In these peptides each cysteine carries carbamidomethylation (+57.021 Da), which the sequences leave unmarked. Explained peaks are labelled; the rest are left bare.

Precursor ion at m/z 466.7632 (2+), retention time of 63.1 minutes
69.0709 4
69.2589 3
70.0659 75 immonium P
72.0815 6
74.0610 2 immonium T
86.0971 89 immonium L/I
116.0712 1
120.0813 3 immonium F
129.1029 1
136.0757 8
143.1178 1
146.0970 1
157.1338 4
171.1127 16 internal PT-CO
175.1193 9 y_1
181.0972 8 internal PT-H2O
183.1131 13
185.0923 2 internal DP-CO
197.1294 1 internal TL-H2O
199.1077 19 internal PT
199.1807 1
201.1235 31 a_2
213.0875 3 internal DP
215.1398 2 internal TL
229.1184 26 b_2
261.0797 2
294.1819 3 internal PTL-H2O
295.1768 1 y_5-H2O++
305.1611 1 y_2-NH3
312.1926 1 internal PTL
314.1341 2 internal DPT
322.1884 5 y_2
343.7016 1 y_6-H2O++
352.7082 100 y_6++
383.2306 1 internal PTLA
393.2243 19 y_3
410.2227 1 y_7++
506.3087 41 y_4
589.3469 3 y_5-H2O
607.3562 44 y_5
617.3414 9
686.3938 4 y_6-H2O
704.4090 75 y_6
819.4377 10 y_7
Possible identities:
  IDPTLAFR: 0.99
Modifications: none | Calculated mass: 931.5127 Da | Intensity explained: 92% | Backbone bonds with an ion: 7 of 7

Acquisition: Sample source (organism): Methylocystis hydrogenophila. Recorded for this sample: strain: SC2; material: cells. Protease used: trypsin. The experiment used Q Exactive as its mass spectrometer.